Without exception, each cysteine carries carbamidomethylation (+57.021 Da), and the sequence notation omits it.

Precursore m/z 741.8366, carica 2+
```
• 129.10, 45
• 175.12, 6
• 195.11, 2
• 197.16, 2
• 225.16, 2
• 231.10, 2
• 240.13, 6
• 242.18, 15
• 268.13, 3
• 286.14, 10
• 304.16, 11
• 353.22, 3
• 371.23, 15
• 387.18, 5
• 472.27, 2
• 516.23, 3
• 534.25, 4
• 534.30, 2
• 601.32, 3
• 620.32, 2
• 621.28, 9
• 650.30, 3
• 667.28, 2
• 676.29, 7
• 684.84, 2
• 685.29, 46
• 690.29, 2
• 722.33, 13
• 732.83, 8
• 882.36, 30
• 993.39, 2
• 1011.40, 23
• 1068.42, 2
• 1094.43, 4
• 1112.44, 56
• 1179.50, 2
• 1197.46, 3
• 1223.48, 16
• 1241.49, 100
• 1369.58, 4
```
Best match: IKETECTSTQ[Deamidated]ER
Chance of being right: 0.98
Calculated monoisotopic mass: 1481.6668 Da; Precursor error: -5.5 ppm; Organism: Mus musculus; Precursor neutral mass: 1481.659 Da; Residues whose order the peaks leave open: T9-Q10
Labelled peaks: 175.12 y1, 225.16 b2-17, 231.10 int. ET, 242.18 b2, 304.16 y2, 353.22 b3-18, 371.23 b3, 472.27 b4, 534.25 y4, 601.32 b5, 621.28 y5, 676.29 y11-18^2, 685.29 y11^2, 722.33 y6, 732.83 precursor-18^2, 882.36 y7, 993.39 y8-18, 1011.40 y8, 1094.43 y9-18, 1112.44 y9, 1179.50 b10, 1223.48 y10-18, 1241.49 y10, 1369.58 y11

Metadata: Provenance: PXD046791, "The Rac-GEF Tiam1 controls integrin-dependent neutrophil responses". organism=Mus musculus. Sample details: material: neutrophils; treatment: fMLP; bait GST-Rac1-G15A; extract: GST-Rac1-G15A pull-down, high-pH reversed-phase fractions. Protein cleavage by trypsin. Acquisition details: instrument Orbitrap Fusion Lumos, fragmentation HCD.